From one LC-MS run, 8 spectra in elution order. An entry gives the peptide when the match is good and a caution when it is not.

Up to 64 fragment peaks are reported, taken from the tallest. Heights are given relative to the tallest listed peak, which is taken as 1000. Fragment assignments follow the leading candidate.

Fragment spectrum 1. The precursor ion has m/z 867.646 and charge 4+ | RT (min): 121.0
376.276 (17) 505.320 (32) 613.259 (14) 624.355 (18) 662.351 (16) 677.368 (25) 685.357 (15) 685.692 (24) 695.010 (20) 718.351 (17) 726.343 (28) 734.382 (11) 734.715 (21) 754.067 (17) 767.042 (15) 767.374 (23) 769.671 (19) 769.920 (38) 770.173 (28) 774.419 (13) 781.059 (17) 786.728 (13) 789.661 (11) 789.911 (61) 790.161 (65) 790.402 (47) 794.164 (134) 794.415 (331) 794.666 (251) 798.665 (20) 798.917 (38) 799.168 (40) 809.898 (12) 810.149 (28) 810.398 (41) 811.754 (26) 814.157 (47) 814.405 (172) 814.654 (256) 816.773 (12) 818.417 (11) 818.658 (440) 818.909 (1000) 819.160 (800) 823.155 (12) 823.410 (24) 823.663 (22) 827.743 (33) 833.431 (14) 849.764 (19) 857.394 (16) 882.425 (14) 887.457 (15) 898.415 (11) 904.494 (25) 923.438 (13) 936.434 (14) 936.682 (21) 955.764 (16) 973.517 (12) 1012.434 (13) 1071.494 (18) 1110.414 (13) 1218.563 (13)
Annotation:
| m/z | ion |
|---|---|
| 376.28 | y1 +K(+229.16) |
| 505.32 | y2 +E |
| 677.37 | y4 +GD |
| 904.49 | y6 +IN |
| 1071.49 | y7 +S(+79.97) |
| 1218.56 | y8 +F |
| 936.43 | y11^2+ +K(+229.16)ES(+79.97) |
| 786.73 | y13^3+ +EK(+229.16) |
| 1110.41 | b7 |
| 695.01 | b11^3+ |
| 973.52 | y7-H3PO4 |
| 613.26 | b3-H3PO4 |
| 726.34 | b4-H3PO4 |
| 1012.43 | b7-H3PO4 |
Peptide: (+229.16)-S(+79.97)FS(+79.97)INGDEK(+229.16)K(+229.16)ES(+79.97)FS(+79.97)INGDEK(+229.16)
Assignment confidence: good

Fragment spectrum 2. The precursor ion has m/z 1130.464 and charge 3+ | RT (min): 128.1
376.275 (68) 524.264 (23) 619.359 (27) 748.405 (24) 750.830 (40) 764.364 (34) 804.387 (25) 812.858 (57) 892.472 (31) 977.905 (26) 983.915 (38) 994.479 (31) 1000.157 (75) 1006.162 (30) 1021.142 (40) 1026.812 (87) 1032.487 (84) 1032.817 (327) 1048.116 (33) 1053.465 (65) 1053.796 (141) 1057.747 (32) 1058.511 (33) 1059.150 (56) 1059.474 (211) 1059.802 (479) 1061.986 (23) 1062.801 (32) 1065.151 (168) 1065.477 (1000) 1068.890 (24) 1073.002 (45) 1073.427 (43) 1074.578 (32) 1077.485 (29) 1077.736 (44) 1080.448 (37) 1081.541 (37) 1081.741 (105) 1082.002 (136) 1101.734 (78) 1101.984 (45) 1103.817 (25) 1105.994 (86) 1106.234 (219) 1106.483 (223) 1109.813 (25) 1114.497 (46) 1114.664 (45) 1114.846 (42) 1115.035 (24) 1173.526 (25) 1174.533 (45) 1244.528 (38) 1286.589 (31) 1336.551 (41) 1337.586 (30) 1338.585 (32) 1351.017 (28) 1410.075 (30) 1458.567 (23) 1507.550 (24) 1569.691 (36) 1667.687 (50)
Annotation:
| m/z | ion |
|---|---|
| 376.28 | y1 +K(+229.16) |
| 619.36 | y3 +NE |
| 748.41 | y4 +E |
| 1058.51 | y6 +M(+15.99)Y |
| 1173.53 | y7 +D |
| 1244.53 | b9 |
| 1174.53 | y7 M+1 |
Peptide: (+229.16)-DINGDY(+79.97)TGVS(+79.97)DNTFYYDM(+15.99)YENEK(+229.16) as its M+2 isotope
Assignment confidence: speculative
Other candidates: (+229.16)-DINGDYT(+79.97)GVS(+79.97)DNTFYYDM(+15.99)YENEK(+229.16) as its M+2 isotope - speculative; (+229.16)-DINGDY(+79.97)TGVSDNT(+79.97)FYYDM(+15.99)YENEK(+229.16) as its M+2 isotope - speculative; (+229.16)-DINGDYT(+79.97)GVSDNT(+79.97)FYYDM(+15.99)YENEK(+229.16) as its M+2 isotope - speculative

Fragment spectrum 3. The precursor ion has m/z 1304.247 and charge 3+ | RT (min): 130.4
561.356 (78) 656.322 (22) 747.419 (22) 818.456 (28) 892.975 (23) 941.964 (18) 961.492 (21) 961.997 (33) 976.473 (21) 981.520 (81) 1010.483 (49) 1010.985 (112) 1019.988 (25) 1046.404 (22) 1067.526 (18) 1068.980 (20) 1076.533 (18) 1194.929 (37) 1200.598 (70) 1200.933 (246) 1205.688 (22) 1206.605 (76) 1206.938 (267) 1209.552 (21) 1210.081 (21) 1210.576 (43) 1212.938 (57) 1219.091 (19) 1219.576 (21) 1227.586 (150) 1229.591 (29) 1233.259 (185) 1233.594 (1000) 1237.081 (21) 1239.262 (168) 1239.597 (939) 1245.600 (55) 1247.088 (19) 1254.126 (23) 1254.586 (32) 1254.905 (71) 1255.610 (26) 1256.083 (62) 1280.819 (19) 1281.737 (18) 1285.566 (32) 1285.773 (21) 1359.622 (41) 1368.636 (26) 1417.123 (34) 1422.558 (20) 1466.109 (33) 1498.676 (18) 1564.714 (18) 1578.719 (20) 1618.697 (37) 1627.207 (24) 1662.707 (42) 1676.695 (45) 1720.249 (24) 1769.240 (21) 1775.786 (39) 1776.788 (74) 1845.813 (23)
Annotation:
| m/z | ion |
|---|---|
| 561.36 | y3 +ANK(+229.16) |
| 747.42 | y5 +AD |
| 818.46 | y6 +A |
| 981.52 | y7 +Y |
| 1245.60 | y17^2+ |
| 1359.62 | y19^2+ +NN |
| 1046.40 | b6 |
| 1662.71 | b11 |
| 1775.79 | b12 +L |
| 976.47 | y13-NH3^2+ |
| 1237.08 | y17-NH3^2+ |
| 656.32 | b4-H3PO4 |
| 1564.71 | b11-H3PO4 |
| 1776.79 | b12 M+1 |
Peptide: (+229.16)-NNES(+79.97)YEFNNQILS(+79.97)SFK(+229.16)S(+79.97)NDYAADANK(+229.16)
Assignment confidence: speculative
Other candidates: (+229.16)-NNES(+79.97)YEFNNQILSS(+79.97)FK(+229.16)S(+79.97)NDYAADANK(+229.16) - speculative; (+229.16)-NNES(+79.97)YEFNNQILS(+79.97)S(+79.97)FK(+229.16)SNDYAADANK(+229.16) - speculative

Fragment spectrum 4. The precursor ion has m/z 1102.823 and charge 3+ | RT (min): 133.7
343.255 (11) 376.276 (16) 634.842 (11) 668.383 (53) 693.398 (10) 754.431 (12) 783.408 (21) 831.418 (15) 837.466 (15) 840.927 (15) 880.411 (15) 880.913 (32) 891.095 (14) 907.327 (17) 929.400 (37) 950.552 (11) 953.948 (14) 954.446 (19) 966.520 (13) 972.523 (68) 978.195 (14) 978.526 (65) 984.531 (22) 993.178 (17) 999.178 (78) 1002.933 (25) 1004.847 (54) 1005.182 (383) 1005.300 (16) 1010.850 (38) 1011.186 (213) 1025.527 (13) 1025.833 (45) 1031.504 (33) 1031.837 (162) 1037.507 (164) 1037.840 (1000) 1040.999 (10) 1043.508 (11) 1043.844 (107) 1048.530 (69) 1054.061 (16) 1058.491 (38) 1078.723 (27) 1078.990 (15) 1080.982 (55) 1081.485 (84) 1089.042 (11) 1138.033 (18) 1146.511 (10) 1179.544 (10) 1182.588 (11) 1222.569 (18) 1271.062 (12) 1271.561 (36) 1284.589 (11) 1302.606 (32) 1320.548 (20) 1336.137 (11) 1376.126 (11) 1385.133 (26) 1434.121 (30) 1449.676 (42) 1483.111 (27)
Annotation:
| m/z | ion |
|---|---|
| 376.28 | y1 +K(+229.16) |
| 668.38 | y3 +YE |
| 783.41 | y4 +D |
| 1025.53 | y6 +LE |
| 634.84 | y8^2+ +SR |
| 929.40 | y13^2+ |
| 1002.93 | y14^2+ +F |
| 1080.98 | y15^2+ +R |
| 1271.56 | y18^2+ +ST(+79.97)I |
| 343.26 | b1 +(+229.16)-L |
| 1146.51 | b8 |
| 1302.61 | b9 +R |
| 1449.68 | b10 +F |
| 880.41 | y13-H3PO4^2+ |
| 953.95 | y14-H3PO4^2+ |
| 1222.57 | y18-H3PO4^2+ |
| 754.43 | b6-H3PO4 |
| 1048.53 | b8-H3PO4 |
| 1284.59 | b9-H2O |
| 1271.06 | b20-H3PO4^2+ |
| 954.45 | y14-H3PO4^2+ M+1 |
| 1081.49 | y15^2+ M+1 |
Peptide: (+229.16)-LPS(+79.97)TGST(+79.97)IRFPS(+79.97)TGS(+79.97)SRLEDYEK(+229.16)
Assignment confidence: speculative
Other candidates: (+229.16)-LPS(+79.97)TGST(+79.97)IRFPST(+79.97)GS(+79.97)SRLEDYEK(+229.16) - speculative; (+229.16)-LPS(+79.97)TGST(+79.97)IRFPS(+79.97)T(+79.97)GSSRLEDYEK(+229.16) - speculative; (+229.16)-LPS(+79.97)TGST(+79.97)IRFPSTGS(+79.97)S(+79.97)RLEDYEK(+229.16) - speculative

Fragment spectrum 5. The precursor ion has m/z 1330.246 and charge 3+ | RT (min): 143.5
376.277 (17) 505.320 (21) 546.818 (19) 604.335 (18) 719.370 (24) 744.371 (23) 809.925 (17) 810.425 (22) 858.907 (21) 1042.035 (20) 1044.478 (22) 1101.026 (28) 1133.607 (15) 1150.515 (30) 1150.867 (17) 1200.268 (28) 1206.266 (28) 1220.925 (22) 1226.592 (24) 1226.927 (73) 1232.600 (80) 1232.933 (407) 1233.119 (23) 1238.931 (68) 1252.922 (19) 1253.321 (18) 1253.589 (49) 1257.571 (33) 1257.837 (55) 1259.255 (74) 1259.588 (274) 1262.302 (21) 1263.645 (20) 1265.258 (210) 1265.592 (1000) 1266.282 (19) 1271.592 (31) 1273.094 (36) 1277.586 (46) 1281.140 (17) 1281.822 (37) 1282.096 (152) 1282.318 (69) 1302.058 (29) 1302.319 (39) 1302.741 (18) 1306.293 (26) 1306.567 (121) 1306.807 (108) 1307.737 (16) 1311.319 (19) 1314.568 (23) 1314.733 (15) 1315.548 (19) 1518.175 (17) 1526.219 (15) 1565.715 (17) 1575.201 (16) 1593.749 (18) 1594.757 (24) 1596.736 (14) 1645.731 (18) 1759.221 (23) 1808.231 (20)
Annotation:
| m/z | ion |
|---|---|
| 376.28 | y1 +K(+229.16) |
| 505.32 | y2 +E |
| 546.82 | y5^2+ +DK(+229.16)D |
| 604.34 | y6^2+ +D |
| 858.91 | y10^2+ |
| 744.37 | b5 |
| 1133.61 | b8 +IYL |
| 1593.75 | b12 |
| 809.93 | y10-H3PO4^2+ |
| 810.43 | y10-H3PO4^2+ M+1 |
| 1594.76 | b12 M+1 |
Peptide: (+229.16)-GNLDDIYLEESDMS(+79.97)S(+79.97)TIS(+79.97)INDDDK(+229.16)DEK(+229.16)
Assignment confidence: tentative
Other candidates: (+229.16)-GNLDDIYLEESDMSS(+79.97)T(+79.97)IS(+79.97)INDDDK(+229.16)DEK(+229.16) - speculative; (+229.16)-GNLDDIYLEESDMS(+79.97)ST(+79.97)IS(+79.97)INDDDK(+229.16)DEK(+229.16) - speculative; (+229.16)-GNLDDIYLEES(+79.97)DMSS(+79.97)TIS(+79.97)INDDDK(+229.16)DEK(+229.16) - speculative

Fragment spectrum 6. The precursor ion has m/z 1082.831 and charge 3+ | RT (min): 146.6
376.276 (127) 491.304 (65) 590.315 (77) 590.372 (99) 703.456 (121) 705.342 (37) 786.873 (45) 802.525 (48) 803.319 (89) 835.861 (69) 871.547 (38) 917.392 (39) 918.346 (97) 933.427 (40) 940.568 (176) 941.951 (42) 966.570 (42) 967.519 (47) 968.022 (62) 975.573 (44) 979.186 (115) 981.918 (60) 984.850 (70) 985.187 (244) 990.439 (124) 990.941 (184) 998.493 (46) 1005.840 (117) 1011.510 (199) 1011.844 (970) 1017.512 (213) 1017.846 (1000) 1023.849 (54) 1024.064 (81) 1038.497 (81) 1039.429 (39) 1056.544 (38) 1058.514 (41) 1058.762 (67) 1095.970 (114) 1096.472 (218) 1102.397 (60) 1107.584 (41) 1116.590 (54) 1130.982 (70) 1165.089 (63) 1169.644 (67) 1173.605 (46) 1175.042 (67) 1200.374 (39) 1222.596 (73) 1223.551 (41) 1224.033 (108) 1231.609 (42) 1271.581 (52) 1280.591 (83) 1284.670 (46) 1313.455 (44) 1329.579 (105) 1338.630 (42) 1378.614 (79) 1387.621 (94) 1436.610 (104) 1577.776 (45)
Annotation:
| m/z | ion |
|---|---|
| 376.28 | y1 +K(+229.16) |
| 491.30 | y2 +D |
| 590.37 | y3 +V |
| 703.46 | y4 +I |
| 802.53 | y5 +V |
| 1169.64 | y8 +ISS(+79.97) |
| 1284.67 | y9 +D |
| 967.52 | y12^2+ +K(+229.16)YE |
| 1024.06 | y13^2+ +I |
| 1222.60 | y16^2+ +DS(+79.97)D |
| 803.32 | b4 |
| 918.35 | b5 +D |
| 1200.37 | b7 +S(+79.97)D |
| 1313.46 | b8 +I |
| 835.86 | b9^2+ +K(+229.16) |
| 917.39 | b10^2+ +Y |
| 981.92 | b11^2+ +E |
| 1039.43 | b12^2+ +D |
| 1095.97 | b13^2+ +I |
| 871.55 | y6-H3PO4 |
| 1173.61 | y16-H3PO4^2+ |
| 1271.58 | y17-NH3^2+ |
| 590.32 | b3-H3PO4 |
| 705.34 | b4-H3PO4 |
| 1102.40 | b7-H3PO4 |
| 786.87 | b9-H3PO4^2+ |
| 990.44 | b12-H3PO4^2+ |
| 1130.98 | b14-NH3^2+ |
| 968.02 | y12^2+ M+1 |
| 990.94 | b12-H3PO4^2+ M+1 |
| 1096.47 | b13^2+ M+1 |
Peptide: (+229.16)-YNT(+79.97)DDS(+79.97)DIK(+229.16)YEDISS(+79.97)VIVDK(+229.16)
Assignment confidence: fair
Other candidates: (+229.16)-YNT(+79.97)DDS(+79.97)DIK(+229.16)YEDIS(+79.97)SVIVDK(+229.16) - speculative; (+229.16)-Y(+79.97)NTDDS(+79.97)DIK(+229.16)YEDISS(+79.97)VIVDK(+229.16) - speculative

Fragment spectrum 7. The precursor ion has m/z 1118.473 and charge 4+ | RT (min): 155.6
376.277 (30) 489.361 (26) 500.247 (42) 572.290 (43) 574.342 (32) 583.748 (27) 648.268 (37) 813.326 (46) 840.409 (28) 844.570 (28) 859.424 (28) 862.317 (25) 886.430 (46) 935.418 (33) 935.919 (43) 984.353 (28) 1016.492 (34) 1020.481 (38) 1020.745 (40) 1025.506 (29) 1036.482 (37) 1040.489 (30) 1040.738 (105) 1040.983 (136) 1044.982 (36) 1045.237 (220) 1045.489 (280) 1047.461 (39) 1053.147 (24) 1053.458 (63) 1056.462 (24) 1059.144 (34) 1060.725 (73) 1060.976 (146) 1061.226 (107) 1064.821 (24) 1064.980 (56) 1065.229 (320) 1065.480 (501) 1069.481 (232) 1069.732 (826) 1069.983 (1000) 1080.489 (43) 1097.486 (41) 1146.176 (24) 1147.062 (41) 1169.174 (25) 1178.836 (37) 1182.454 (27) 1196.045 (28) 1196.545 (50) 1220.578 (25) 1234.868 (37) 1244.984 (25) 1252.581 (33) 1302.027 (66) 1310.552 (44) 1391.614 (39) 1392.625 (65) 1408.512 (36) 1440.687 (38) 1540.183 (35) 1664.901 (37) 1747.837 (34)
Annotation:
| m/z | ion |
|---|---|
| 376.28 | y1 +K(+229.16) |
| 1182.45 | y7 |
| 935.42 | y11^2+ |
| 1065.48 | y13^2+ +FI |
| 1196.05 | y15^2+ +FN |
| 1252.58 | y16^2+ +I |
| 859.42 | b5 |
| 862.32 | b12^2+ |
| 984.35 | b14^2+ +ED |
| 1244.98 | b18^2+ |
| 574.34 | y3-H3PO4 |
| 840.41 | y5-H3PO4 |
| 1408.51 | y9-NH3 |
| 886.43 | y11-H3PO4^2+ |
| 1016.49 | y13-H3PO4^2+ |
| 1147.06 | y15-H3PO4^2+ |
| 500.25 | b7-H3PO4^2+ |
| 583.75 | b8-H3PO4^2+ |
| 648.27 | b9-H3PO4^2+ |
| 813.33 | b12-H3PO4^2+ |
| 935.92 | y11^2+ M+1 |
| 1196.55 | y15^2+ M+1 |
Peptide: (+229.16)-YNNTHS(+79.97)AS(+79.97)ETNDEDIFNFISK(+229.16)QDDES(+79.97)VES(+79.97)K(+229.16)
Assignment confidence: fair

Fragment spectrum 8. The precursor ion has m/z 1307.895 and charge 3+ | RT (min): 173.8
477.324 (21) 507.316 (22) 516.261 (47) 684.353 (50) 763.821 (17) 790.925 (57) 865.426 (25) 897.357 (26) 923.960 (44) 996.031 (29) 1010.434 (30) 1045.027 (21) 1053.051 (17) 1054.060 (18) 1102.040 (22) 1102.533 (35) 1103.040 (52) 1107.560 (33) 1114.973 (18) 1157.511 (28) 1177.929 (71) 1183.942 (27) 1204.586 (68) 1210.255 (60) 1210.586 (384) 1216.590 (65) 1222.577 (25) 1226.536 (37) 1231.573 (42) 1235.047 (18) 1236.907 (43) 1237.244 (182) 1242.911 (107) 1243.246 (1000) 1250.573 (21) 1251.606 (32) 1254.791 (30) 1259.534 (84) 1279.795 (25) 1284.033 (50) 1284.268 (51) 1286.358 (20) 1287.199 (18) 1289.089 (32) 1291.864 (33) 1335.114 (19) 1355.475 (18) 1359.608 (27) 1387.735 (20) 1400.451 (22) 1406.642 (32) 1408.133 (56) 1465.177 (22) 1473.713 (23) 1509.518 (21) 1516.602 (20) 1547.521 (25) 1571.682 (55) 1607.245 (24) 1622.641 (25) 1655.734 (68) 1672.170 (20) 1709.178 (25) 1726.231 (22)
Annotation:
| m/z | ion |
|---|---|
| 507.32 | y2 +MK(+229.16) |
| 865.43 | y5 +END |
| 1107.56 | y7 +EI |
| 1222.58 | y8 +D |
| 1102.04 | y14^2+ |
| 516.26 | b3 +(+229.16)-NGD |
| 897.36 | b6 +S(+79.97)VD |
| 1010.43 | b7 +I |
| 1157.51 | b8 +F |
| 1204.59 | y8-H2O |
| 1053.05 | y14-H3PO4^2+ |
| 684.35 | b5-H3PO4 |
| 1226.54 | b9-H3PO4 |
| 1102.53 | y14^2+ M+1 |
| 1103.04 | y14^2+ M+2 |
Peptide: (+229.16)-NGDS(+79.97)VDIFS(+79.97)S(+79.97)LDDLES(+79.97)VK(+229.16)DEIENDMK(+229.16)
Assignment confidence: good

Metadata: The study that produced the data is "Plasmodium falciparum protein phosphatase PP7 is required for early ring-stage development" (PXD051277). The sample is from Plasmodium falciparum 3D7. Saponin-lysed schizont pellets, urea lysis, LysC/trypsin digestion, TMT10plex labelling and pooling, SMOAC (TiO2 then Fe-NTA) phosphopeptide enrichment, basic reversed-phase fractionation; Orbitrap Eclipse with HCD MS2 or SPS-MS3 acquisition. Experimental condition: strain: 3D7 DiCre PP7-HA:loxP; material: schizonts (saponin-lysed parasite pellet); medium: RPMI 1640 with Albumax II in human erythrocytes; extract: SMOAC phosphopeptide enrichment, basic reversed-phase fractionation; tmt channels: vehicle (DMSO) vs rapamycin-induced PP7 disruption, 5 each; fraction: fraction 4. Enzymatic digestion was performed using trypsin. The instrument was Orbitrap Eclipse, and the fragmentation method was CID.